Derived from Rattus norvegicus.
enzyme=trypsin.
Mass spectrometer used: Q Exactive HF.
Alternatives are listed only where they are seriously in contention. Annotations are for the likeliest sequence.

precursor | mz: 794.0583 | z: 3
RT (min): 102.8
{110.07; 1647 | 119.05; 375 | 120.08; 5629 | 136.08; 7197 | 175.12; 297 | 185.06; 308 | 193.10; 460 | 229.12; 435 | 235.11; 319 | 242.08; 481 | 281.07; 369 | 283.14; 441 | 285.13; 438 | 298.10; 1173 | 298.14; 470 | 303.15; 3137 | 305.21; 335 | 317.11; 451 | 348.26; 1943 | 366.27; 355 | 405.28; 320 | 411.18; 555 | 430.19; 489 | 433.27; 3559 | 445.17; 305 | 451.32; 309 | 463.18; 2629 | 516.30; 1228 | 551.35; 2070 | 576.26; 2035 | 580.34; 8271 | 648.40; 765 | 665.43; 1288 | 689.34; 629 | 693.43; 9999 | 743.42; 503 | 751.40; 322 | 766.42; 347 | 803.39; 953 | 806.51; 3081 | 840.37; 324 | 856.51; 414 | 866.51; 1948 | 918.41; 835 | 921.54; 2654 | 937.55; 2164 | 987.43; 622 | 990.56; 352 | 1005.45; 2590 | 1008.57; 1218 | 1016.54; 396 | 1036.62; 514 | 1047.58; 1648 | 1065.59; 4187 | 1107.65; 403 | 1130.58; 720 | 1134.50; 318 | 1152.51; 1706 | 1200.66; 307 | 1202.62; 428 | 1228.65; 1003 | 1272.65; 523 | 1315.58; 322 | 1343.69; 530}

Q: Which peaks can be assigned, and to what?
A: {"b_3": 693.43, "b_2": 580.34, "immonium Y": 136.08, "immonium F": 120.08, "b_7": 1065.59, "b_1": 433.27, "y_2": 303.15, "b_4": 806.51, "b_5": 921.54, "y_3": 463.18, "y_8": 1005.45, "y_4": 576.26, "y_9": 1152.51, "b_7-H2O": 1047.58, "immonium H": 110.07, "a_3": 665.43, "b_6": 1008.57, "int(C(+57.02)H)": 298.10, "b_8": 1228.65, "y_6": 803.39, "y_7": 918.41, "y_5": 689.34, "y_8-H2O": 987.43, "int(LC(+57.02)H)": 411.18, "int(SDNI)": 430.19, "int(SDN)": 317.11, "y_2-H2O": 285.13, "int(LD)": 229.12, "b_6-H2O": 990.56, "intact tag": 305.21, "y_10": 1315.58, "a_1": 405.28, "int(FS)": 235.11, "y_9-H2O": 1134.50, "a_8": 1200.66, "y_3-H2O": 445.17}

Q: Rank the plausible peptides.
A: {"(+304.21)-QFLLDSGYFSDNILC(+57.02)HF": "99%"}

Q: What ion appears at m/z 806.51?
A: Peak at m/z 806.51, assigned b_4: the first 4 residues (QFLL), charge 1+.

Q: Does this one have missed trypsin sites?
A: The peptide contains none.

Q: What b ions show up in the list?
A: b1, b2, b3, b4, b5, b6, b7 and b8.

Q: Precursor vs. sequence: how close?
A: The m/z should be 794.0583 in theory, so the error is 0.0 ppm.